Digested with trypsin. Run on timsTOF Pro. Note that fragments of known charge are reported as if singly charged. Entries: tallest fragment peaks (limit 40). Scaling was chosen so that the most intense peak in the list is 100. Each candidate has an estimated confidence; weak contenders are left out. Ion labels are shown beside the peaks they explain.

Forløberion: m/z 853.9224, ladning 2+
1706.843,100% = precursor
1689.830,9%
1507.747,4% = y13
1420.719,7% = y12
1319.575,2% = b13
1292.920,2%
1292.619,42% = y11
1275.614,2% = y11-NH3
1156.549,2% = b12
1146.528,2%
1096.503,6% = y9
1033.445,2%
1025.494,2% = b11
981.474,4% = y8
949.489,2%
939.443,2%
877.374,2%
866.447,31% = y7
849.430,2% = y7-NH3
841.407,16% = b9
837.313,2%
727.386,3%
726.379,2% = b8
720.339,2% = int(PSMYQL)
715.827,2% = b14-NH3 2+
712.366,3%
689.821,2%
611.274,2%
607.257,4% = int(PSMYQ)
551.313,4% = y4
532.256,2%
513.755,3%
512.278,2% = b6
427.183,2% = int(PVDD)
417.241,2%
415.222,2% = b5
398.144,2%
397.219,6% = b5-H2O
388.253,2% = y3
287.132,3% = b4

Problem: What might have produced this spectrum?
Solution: GAASKPVDDPSMYQLK
Chance of being right: 99%
Alternative assignments: none found

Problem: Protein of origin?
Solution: Talin-2 (TLN2, Q9Y4G6), residues 2101 to 2116.

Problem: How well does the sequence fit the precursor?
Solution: Compared with the calculated m/z (853.9245), the error amounts to -2.5 ppm.

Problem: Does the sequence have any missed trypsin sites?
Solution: It has none.

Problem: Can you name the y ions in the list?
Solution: y3, y4, y7, y8, y9, y11, y12 and y13.